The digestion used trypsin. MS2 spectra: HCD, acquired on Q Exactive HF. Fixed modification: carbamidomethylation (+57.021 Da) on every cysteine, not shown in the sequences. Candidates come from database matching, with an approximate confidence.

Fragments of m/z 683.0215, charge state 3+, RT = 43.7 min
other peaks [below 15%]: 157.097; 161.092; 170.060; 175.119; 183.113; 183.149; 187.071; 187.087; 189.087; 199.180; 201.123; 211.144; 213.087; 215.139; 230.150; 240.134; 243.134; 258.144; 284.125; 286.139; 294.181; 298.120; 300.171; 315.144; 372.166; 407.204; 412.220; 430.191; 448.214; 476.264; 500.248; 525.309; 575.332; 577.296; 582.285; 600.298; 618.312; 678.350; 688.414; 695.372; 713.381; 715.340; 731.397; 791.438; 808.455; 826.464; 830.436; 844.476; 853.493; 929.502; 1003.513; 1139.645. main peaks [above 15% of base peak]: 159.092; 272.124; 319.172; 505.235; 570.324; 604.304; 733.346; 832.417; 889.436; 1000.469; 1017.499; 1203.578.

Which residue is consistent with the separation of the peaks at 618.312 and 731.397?
gap=113.085; residue=leucine or isoleucine (L/I); residue mass=113.084

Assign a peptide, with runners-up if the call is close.
TSTASGLLLWQGVEVGESGR [99%]

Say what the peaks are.
m/z 889.436: y9
m/z 159.092: imm(W)
m/z 733.346: y7
m/z 604.304: y6
m/z 1000.469: y10-17
m/z 1017.499: y10
m/z 319.172: y3
m/z 1203.578: y11
m/z 272.124: b3-18
m/z 832.417: y8
m/z 430.191: b5-18
m/z 315.144: internal-WQ
m/z 258.144: internal-SGL
m/z 175.119: y1
m/z 713.381: b8-18
m/z 500.248: y10-18^2
m/z 600.298: b7-18
m/z 286.139: internal-GVE
m/z 448.214: y4
m/z 844.476: b9
m/z 731.397: b8
m/z 300.171: internal-LW
m/z 715.340: y7-18
m/z 826.464: b9-18
m/z 161.092: a2
m/z 189.087: b2
m/z 372.166: internal-WQG
m/z 187.071: internal-GE
m/z 240.134: internal-SGL-18
m/z 618.312: b7
m/z 157.097: internal-GV

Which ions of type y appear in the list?
y1, y3, y4, y6, y7, y8, y9, y10 and y11.